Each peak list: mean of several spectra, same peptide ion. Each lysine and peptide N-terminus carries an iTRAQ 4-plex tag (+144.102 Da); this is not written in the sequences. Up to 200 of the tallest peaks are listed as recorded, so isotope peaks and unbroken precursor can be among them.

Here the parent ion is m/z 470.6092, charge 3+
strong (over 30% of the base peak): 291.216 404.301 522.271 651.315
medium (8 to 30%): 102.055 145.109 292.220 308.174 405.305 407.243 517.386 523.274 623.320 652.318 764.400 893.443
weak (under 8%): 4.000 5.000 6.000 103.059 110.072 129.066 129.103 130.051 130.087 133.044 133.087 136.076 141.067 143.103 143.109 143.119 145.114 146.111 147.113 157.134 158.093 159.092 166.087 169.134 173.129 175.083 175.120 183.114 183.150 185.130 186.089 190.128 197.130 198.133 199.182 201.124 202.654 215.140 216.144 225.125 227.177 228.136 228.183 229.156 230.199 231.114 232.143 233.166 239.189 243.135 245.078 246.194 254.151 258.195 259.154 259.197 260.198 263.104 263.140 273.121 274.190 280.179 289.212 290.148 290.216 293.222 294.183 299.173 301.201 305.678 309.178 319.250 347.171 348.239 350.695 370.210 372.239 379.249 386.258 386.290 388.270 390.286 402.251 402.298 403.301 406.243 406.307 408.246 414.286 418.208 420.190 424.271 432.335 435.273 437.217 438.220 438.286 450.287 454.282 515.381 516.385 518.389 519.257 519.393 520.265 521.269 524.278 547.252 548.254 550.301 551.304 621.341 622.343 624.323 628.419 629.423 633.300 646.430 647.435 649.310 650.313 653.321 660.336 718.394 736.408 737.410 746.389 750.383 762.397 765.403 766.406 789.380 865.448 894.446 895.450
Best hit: YVDELEILK
Probability correct: 99%
Competing matches: nothing close
Elemental formula: C60[13C]6H108N12[15N]2O19; Intensity explained: 79%; Cleavages seen: 8 of 8; Residues whose order the peaks leave open: none
Assigned peaks: [(102.055, "immonium E"), (103.059, "immonium E+i"), (136.076, "immonium Y"), (145.109, "tag ion"), (146.111, "tag ion+i"), (199.182, "int IL-CO"), (202.654, "y2²⁺"), (215.140, "int EL-CO"), (216.144, "int EL-CO+i"), (225.125, "int EL-H2O"), (227.177, "int IL"), (243.135, "int EL"), (245.078, "int DE"), (259.197, "y3²⁺"), (274.190, "y1-NH3"), (280.179, "a1"), (291.216, "y1"), (292.220, "y1+i"), (293.222, "y1+2i"), (308.174, "b1"), (309.178, "b1+i"), (379.249, "a2"), (386.290, "y2-H2O"), (404.301, "y2"), (405.305, "y2+i"), (406.307, "y2+2i"), (407.243, "b2"), (408.246, "b2+i"), (517.386, "y3"), (518.389, "y3+i"), (519.393, "y3+2i"), (522.271, "b3"), (523.274, "b3+i"), (524.278, "b3+2i"), (623.320, "a4"), (624.323, "a4+i"), (628.419, "y4-H2O"), (629.423, "y4-H2O+i"), (633.300, "b4-H2O"), (646.430, "y4"), (647.435, "y4+i"), (651.315, "b4"), (652.318, "b4+i"), (653.321, "b4+2i"), (736.408, "a5"), (737.410, "a5+i"), (746.389, "b5-H2O"), (764.400, "b5"), (765.403, "b5+i"), (766.406, "b5+2i"), (865.448, "a6"), (893.443, "b6"), (894.446, "b6+i"), (895.450, "b6+2i")]

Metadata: Organism(s): Plasmodium falciparum. Acquired with HCD fragmentation.